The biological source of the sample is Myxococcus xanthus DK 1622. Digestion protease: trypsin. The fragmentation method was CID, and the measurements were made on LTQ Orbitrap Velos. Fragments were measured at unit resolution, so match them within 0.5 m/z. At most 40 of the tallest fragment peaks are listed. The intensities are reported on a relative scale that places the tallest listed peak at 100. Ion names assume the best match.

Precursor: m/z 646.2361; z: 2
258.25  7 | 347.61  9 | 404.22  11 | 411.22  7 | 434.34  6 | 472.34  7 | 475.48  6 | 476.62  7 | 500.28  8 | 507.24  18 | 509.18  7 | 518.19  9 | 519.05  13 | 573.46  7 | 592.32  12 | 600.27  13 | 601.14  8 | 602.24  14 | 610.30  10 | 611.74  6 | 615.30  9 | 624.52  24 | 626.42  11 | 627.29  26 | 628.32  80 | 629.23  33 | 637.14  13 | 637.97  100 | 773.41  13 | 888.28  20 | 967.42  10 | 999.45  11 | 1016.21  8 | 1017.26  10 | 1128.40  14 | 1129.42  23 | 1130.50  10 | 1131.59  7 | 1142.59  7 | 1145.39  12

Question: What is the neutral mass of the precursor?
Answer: M = (m/z − 1.00728) × 2 = 1290.458 Da.

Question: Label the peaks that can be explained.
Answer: 404.22 -> b3; 507.24 -> y4; 509.18 -> y8++; 519.05 -> b4; 573.46 -> b9++; 627.29 -> y5-NH3; 637.14 -> prec-H2O++; 773.41 -> y6; 888.28 -> y7; 999.45 -> y8-H2O or b8-NH3; 1016.21 -> b8; 1017.26 -> y8; 1128.40 -> b9-NH3; 1145.39 -> b9

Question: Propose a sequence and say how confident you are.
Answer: C(cam)NEDEHC(cam)AEK
ID confidence: 0.99
Also possible: none

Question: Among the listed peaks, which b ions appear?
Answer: b3, b4, b8 and b9.